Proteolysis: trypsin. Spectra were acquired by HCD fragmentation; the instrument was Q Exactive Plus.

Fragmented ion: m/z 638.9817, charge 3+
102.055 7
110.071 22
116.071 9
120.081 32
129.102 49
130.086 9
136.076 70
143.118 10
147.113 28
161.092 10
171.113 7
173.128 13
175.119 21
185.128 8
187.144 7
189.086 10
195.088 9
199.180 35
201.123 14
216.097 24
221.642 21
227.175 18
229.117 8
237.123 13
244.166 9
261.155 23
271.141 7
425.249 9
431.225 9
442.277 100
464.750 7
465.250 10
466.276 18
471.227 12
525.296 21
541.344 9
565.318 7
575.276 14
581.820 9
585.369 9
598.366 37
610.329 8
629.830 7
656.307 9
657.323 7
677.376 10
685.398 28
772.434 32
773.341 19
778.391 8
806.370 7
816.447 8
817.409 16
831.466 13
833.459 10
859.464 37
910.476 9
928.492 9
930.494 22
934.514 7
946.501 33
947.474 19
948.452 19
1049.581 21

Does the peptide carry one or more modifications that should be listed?
Yes, it is modified: a diglycine remnant of ubiquitin on K3.

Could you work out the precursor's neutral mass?
Subtract 1.00728 from the m/z and multiply the result by 3: 1913.923 Da.

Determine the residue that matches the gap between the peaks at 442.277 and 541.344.
A difference of 99.067 is observed; it matches valine (V), residue mass 99.068.

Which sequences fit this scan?
STK[GG]FNNYSSSSGVPVAR
Match confidence: 0.99
Also possible: none

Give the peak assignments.
  175.119 y1 +R
  442.277 y4 +PVA
  221.642 y4^2
  541.344 y5 +V
  598.366 y6 +G
  685.398 y7 +S
  772.434 y8 +S
  859.464 y9 +S
  946.501 y10 +S
  189.086 b2 +ST
  431.225 b3 +K[GG]
  806.370 b6 +FNN
  425.249 y4-NH3
  928.492 y10-H2O
  464.750 y10-H2O^2
  161.092 a2
  143.118 internal VA-CO
  171.113 internal VA
  120.081 F immonium
  136.076 Y immonium

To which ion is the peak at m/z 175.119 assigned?
Peak at m/z 175.119, assigned y1: the last residue (R), charge 1+.

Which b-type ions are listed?
b2, b3 and b6.

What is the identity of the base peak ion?
The ion y4 accounts for m/z 442.277: the last 4 residues (PVAR), charge 1+.